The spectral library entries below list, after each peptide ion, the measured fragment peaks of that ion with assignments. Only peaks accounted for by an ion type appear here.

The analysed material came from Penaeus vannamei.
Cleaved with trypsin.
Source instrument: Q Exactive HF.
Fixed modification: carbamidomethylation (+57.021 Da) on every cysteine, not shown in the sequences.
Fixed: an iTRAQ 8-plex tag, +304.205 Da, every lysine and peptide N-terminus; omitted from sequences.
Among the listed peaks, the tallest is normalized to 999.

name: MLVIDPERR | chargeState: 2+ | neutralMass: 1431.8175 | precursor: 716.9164
mz;rel_int;ion
112.087;90;R-17 immonium
175.119;999;y1
436.249;241;b1
539.300;96;y4-18
540.291;184;y4-17
549.336;166;b2
557.315;511;y4
648.405;143;b3
708.398;90;parent-17^2
876.515;355;b5
END
Assignment confidence: good